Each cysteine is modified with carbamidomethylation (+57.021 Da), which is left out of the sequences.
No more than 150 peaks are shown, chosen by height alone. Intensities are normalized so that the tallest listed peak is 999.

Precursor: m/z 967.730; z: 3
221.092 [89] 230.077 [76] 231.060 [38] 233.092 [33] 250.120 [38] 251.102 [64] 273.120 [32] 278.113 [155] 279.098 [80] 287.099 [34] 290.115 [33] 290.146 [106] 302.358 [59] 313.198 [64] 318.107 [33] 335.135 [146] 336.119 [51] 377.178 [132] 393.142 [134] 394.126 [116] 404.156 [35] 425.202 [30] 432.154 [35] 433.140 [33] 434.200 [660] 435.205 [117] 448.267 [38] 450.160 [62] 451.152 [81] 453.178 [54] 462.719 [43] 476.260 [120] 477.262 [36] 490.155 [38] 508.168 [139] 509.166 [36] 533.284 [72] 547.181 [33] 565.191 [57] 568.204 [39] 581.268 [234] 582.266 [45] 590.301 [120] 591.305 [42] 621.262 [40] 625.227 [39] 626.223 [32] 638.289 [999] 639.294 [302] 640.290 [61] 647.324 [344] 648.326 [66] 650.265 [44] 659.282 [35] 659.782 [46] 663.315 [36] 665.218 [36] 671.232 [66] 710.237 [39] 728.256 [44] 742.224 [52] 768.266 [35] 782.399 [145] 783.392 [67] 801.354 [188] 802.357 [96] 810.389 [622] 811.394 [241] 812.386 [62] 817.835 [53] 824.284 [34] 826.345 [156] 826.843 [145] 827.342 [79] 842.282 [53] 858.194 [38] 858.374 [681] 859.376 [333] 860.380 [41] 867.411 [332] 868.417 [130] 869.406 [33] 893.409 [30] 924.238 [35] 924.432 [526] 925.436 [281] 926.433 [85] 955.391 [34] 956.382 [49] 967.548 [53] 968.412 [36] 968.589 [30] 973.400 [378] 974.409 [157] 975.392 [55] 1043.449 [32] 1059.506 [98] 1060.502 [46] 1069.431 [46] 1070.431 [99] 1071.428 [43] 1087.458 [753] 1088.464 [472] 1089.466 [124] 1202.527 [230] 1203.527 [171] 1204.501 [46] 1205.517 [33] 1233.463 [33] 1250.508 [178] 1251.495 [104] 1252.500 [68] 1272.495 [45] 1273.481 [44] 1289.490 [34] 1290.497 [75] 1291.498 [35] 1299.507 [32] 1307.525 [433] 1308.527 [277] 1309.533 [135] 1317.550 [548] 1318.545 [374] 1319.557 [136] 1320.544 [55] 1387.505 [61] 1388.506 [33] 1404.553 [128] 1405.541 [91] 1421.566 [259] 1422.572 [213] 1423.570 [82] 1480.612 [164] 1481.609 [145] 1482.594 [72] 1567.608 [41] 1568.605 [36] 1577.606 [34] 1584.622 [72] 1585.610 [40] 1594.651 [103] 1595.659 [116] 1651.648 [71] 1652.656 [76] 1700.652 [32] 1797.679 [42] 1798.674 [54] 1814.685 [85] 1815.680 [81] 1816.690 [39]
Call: R[Dimethyl]GAYGGGYGGYDDYNGYNDGYGFGSDR - 85%
Modifications: dimethylation on R1
Matched intensity: 76%
Source protein: Heterogeneous nuclear ribonucleoprotein H (HNRNPH1, P31943)
Protein's organism: Homo sapiens
Assigned peaks: {"638.289": "y6+", "858.374": "y8+", "434.200": "y4+", "810.389": "b8+", "1317.550": "b13+", "924.432": "b10+", "1307.525": "y12+", "973.400": "y9+", "1318.545": "b13+ isotope", "647.324": "b7+", "859.376": "y8+ isotope", "867.411": "b9+", "639.294": "y6+ isotope", "925.436": "b10+ isotope", "1308.527": "y12+ isotope", "1421.566": "y13+", "811.394": "b8+ isotope", "581.268": "y5+", "1202.527": "b12+", "1422.572": "y13+ isotope", "801.354": "y7+", "1250.508": "y11+", "1203.527": "b12+ isotope", "1480.612": "b14+", "974.409": "y9+ isotope", "826.345": "b16++", "278.113": "internal YN", "335.135": "internal YNG", "782.399": "a8+", "1481.609": "b14+ isotope", "826.843": "b16++ isotope", "508.168": "internal DDYN", "1319.557": "b13+ 2nd isotope", "1309.533": "y12+ 2nd isotope", "393.142": "internal DYN", "377.178": "y3+", "868.417": "b9+ isotope", "1404.553": "y13-NH3+", "590.301": "b6+", "476.260": "b4+", "435.205": "y4+ isotope", "394.126": "internal YDD", "1595.659": "b15+ isotope", "290.146": "y2+", "1594.651": "b15+", "802.357": "y7+ isotope", "221.092": "internal YG", "926.433": "b10+ 2nd isotope", "1814.685": "y16+", "1423.570": "y13+ 2nd isotope", "1815.680": "y16+ isotope", "279.098": "internal YD", "827.342": "b16++ 2nd isotope", "230.077": "internal ND", "1290.497": "y12-NH3+", "533.284": "b5+", "1584.622": "y14+", "648.326": "b7+ isotope", "313.198": "b3+", "251.102": "internal YD-CO", "450.160": "internal DYNG", "817.835": "b16-NH3++", "336.119": "internal GYD", "956.382": "y9-NH3+", "1069.431": "y10-H2O+", "659.782": "b13++ isotope", "582.266": "y5+ isotope", "650.265": "b13-H2O++", "462.719": "b10++", "591.305": "b6+ isotope", "1567.608": "y14-NH3+", "860.380": "y8+ 2nd isotope", "621.262": "y6-NH3+", "1816.690": "y16+ 2nd isotope", "250.120": "internal YN-CO", "231.060": "internal DD", "448.267": "a4+", "1568.605": "y14-NH3+ isotope", "477.262": "b4+ isotope", "659.282": "b13++", "1291.498": "y12-NH3+ isotope", "287.099": "internal NDG", "955.391": "y9-H2O+", "273.120": "y2-NH3+", "425.202": "b9-H2O++"}

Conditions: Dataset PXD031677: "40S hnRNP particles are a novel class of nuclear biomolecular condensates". The biological material was derived from Homo sapiens. Proteins were digested with trypsin.